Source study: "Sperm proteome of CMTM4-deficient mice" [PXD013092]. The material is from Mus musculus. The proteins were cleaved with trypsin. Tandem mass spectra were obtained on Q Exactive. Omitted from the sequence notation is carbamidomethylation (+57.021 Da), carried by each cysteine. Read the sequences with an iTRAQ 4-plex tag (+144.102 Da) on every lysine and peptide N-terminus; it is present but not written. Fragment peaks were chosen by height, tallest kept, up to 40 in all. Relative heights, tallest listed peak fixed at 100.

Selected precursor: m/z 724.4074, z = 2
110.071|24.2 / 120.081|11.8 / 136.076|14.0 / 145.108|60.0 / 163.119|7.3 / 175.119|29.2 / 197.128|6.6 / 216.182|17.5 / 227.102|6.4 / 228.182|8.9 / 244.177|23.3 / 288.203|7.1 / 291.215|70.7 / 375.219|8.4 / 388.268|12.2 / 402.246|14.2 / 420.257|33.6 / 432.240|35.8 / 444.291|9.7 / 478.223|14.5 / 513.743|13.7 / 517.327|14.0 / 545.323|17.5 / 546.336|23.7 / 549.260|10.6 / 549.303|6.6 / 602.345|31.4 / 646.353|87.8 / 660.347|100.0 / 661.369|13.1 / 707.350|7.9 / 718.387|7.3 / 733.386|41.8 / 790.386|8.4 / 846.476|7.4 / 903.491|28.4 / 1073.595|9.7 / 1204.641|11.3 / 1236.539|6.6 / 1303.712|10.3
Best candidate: VMGLGLSPEEK (prob. 99%)
PTMs: only the fixed ones
Chemical formula: C58[13C]6H110N14[15N]2O19S
Monoisotopic mass: 1446.7996 Da
Share of listed intensity explained: 60%
Bonds covered: 10 of 10
From protein: Apoptosis-inducing factor 1, mitochondrial (Aifm1, Q9Z0X1)
Order not fixed by the main ion series: none
Annotated peaks:
cleaved tag	145.108
a(1)	216.182
internal PE	227.102
b(1)	244.177
y(1)	291.215
b(2)	375.219
y(2)-H2O	402.246
y(2)	420.257
b(3)	432.240
a(4)	517.327
b(4)	545.323
y(3)	549.303
b(5)	602.345
y(4)	646.353
y(5)	733.386
y(6)	846.476
y(7)	903.491
y(9)	1073.595
y(10)	1204.641